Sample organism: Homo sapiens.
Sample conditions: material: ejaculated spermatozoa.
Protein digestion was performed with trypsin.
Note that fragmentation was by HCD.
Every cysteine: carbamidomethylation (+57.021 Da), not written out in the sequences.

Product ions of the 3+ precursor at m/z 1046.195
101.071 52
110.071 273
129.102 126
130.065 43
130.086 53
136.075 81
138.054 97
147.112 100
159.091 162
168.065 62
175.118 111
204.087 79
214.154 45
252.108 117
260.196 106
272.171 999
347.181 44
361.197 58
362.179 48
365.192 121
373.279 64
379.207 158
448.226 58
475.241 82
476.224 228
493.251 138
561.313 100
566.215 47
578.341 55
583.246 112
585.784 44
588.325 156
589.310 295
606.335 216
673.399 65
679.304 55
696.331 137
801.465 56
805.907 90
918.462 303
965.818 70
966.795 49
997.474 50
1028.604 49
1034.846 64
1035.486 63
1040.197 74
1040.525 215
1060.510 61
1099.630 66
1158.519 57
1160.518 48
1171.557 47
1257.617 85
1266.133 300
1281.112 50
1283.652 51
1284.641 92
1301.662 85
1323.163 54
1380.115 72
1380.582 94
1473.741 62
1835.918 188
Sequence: QLHNIPENNQIPQHCDVAQVQNWLLK, probability 0.99
Mods: only the fixed ones
Formula: C137H214N42O41S
Theoretical neutral mass: 3135.5672 Da
Intensity explained: 68%
Bonds covered: 15 of 25
Measured neutral mass: 3135.563 Da
Order not shown by the fragments: Q1-L2, P6-N9, Q10-I11, P12-Q13, C15-V17, Q19-V20, N22-W23
Interpreted peaks:
- a1+, 101.071
- imm. H, 110.071
- y1-H2O+, 129.102
- y1-NH3+, 130.086
- y1+, 147.112
- imm. W, 159.091
- a2+, 214.154
- int HN, 252.108
- y2+, 260.196
- b3-H2O+, 361.197
- b3-NH3+, 362.179
- int LHN, 365.192
- y3+, 373.279
- b3+, 379.207
- b4-H2O+, 475.241
- b4-NH3+, 476.224
- b4+, 493.251
- a5+, 578.341
- int PENNQ, 583.246
- b10-H2O++, 585.784
- b5-H2O+, 588.325
- b5-NH3+, 589.310
- b5+, 606.335
- y5+, 673.399
- int PENNQI, 696.331
- y6+, 801.465
- y13++, 805.907
- y15++, 918.462
- y24+++, 965.818
- y8+, 1028.604
- prec-H2O+++, 1040.197
- prec-NH3+++, 1040.525
- b9+, 1060.510
- y9+, 1099.630
- b10-NH3+, 1171.557
- y21-NH3++, 1257.617
- y21++, 1266.133
- b22-NH3++, 1281.112
- b11-H2O+, 1283.652
- b11-NH3+, 1284.641
- b11+, 1301.662
- y12+, 1473.741
- y15+, 1835.918